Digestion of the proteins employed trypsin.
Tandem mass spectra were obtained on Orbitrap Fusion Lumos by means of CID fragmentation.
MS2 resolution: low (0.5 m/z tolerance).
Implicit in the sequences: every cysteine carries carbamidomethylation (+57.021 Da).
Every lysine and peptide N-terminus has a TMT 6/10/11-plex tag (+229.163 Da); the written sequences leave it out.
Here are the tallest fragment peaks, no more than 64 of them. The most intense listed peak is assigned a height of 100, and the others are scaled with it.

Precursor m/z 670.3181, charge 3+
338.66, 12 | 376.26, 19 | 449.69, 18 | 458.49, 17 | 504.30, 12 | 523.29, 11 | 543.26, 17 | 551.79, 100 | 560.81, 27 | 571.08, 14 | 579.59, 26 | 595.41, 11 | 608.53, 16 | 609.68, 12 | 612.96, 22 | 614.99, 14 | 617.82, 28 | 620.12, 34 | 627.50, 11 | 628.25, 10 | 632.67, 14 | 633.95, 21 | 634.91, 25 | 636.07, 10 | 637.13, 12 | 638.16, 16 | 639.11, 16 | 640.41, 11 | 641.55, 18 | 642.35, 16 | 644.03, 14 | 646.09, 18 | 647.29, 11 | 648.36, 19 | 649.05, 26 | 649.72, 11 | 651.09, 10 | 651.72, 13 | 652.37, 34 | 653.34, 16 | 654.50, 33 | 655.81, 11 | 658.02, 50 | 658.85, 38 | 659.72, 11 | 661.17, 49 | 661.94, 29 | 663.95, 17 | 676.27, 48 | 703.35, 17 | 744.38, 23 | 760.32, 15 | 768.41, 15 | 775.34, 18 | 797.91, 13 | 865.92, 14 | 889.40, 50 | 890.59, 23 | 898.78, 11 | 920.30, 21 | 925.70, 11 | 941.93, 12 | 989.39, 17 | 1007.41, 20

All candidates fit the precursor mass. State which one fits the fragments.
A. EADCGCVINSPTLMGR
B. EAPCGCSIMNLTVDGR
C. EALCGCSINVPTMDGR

Answer: C (EALCGCSINVPTMDGR).

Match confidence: 99%
Interpreted peaks: {"b8-18(2+)": 551.79, "y8 or b14(2+)": 889.40, "y6": 676.27, "b9(2+)": 617.82, "b8(2+)": 560.81, "b6": 920.30, "b7": 1007.41, "y7": 775.34, "b3": 543.26, "b4": 703.35, "b7-18": 989.39, "b5": 760.32}